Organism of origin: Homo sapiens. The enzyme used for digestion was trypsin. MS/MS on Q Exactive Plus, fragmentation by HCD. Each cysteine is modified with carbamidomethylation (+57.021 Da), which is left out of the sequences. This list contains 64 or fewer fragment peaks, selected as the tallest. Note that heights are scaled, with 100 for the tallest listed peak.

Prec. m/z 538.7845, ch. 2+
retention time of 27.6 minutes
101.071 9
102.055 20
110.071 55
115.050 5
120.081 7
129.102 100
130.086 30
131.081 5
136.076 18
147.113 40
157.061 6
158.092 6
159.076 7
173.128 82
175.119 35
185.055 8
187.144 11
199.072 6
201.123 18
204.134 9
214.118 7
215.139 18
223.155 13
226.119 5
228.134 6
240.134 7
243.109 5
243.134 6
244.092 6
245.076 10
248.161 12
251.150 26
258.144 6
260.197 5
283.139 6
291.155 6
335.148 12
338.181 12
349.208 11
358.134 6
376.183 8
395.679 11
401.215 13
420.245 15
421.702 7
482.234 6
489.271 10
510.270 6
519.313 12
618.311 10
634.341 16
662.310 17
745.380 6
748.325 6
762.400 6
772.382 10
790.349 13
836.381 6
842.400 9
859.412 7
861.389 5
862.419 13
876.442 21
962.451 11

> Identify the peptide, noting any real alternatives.
SLNQDVATTK [0.99]

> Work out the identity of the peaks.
{"147.113": "y1", "248.161": "y2", "349.208": "y3", "420.245": "y4", "519.313": "y5", "634.341": "y6", "762.400": "y7", "876.442": "y8", "201.123": "b2", "129.102": "y1-H2O", "130.086": "y1-NH3", "859.412": "y8-NH3", "173.128": "a2", "358.134": "NQD internal", "101.071": "immonium Q"}

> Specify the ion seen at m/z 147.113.
m/z 147.113, ion y1, the last residue (K), charge 1+.

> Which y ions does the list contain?
y1, y2, y3, y4, y5, y6, y7 and y8.

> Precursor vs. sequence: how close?
Expected m/z 538.7828; deviation +3.2 ppm.

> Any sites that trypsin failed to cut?
No site was missed.